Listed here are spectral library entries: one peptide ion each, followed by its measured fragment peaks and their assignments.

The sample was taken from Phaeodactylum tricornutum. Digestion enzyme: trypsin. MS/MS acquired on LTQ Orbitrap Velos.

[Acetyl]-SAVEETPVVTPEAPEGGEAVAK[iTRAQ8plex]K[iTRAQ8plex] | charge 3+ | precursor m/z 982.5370
{169.133, 12} [int PV-CO] {183.076, 23} [b2-H2O] {197.128, 18} [int PV] {201.087, 13} [b2] {219.194, 10} {229.118, 9} [int VE]
{259.093, 22} [int EE] {272.160, 26} [a3] {296.197, 22} [int PVV] {298.139, 11} [int PEA] {298.175, 8} [int TPV] {300.155, 90} [b3]
{342.126, 6} [int EET-H2O] {358.158, 8} [int VEE] {360.138, 12} [int EET] {379.235, 9} {397.243, 26} [int TPVV] {399.186, 7} [int TPEA]
{429.197, 57} [b4] {451.314, 16} [y1] {558.240, 29} [b5] {641.278, 6} [b6-H2O] {659.287, 22} [b6] {684.431, 5} [y8^2]
{694.372, 9} {797.469, 49} [y10^2] {832.987, 19} [y11^2] {883.609, 5} [y2] {945.529, 9} {946.037, 100} [y13^2]
{954.651, 14} [y3] {996.559, 49} [y14^2] {1046.094, 15} [y15^2] {1144.156, 41} [y17^2] {1194.677, 5} [y18^2] {1367.842, 7} [y8]
{1586.870, 9} {1593.933, 33} [y10] {1891.064, 12} [y13] {1892.033, 7}
Match probability: 0.99

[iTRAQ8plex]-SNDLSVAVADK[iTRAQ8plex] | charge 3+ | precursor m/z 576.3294
{143.118, 20} [int VA-CO] {145.109, 11} {147.109, 8} {157.097, 16} {158.081, 18} {159.104, 13}
{160.088, 13} {161.111, 20} {162.094, 21} {171.113, 21} [int VA] {175.119, 12} {201.184, 21}
{203.184, 10} {205.190, 9} {219.194, 22} {221.194, 12} {223.201, 13} {282.152, 11}
{305.209, 24} [intact tag] {311.160, 8} {367.702, 11} {394.233, 16} {401.214, 16} {402.213, 55}
{411.217, 29} {451.315, 66} [y1] {451.746, 39} {474.160, 63} {506.283, 10} [b2] {540.676, 13}
{566.342, 65} [y2] {621.311, 72} [b3] {637.378, 100} [y3] {734.395, 28} [b4] {736.447, 45} [y4] {803.416, 96} [b5-H2O]
{807.485, 27} [y5] {821.427, 69} [b5] {920.496, 32} [b6] {991.533, 56} [b7]
Match probability: 0.99

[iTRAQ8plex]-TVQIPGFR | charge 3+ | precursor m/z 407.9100
{101.071, 13} [Q immonium] {129.066, 2} {153.109, 5} {155.081, 5} [int PG] {158.091, 2} [y1-NH3] {159.104, 2}
{175.119, 10} [y1] {194.627, 2} {197.128, 2} {214.155, 2} {219.193, 2} {228.134, 3} [int VQ]
{238.634, 20} [y4^2] {244.161, 6} {302.149, 2} [int PGF] {305.160, 3} [y2-NH3] {305.211, 3} [intact tag] {319.175, 2}
{322.187, 2} [y2] {362.183, 3} [y3-NH3] {362.231, 5} {379.208, 12} [y3] {388.246, 21} {406.257, 24} [b1]
{416.227, 2} {459.235, 14} [y4-NH3] {459.323, 2} {461.298, 2} {476.261, 100} [y4] {477.327, 4} [a2]
{487.316, 7} [b2-H2O] {505.324, 29} [b2] {522.354, 5} {589.346, 12} [y5] {605.387, 5} [a3] {615.376, 2} [b3-H2O]
{633.383, 36} [b3] {700.380, 4} [y6-NH3] {717.404, 9} [y6] {746.466, 2} [b4]
Match probability: 0.99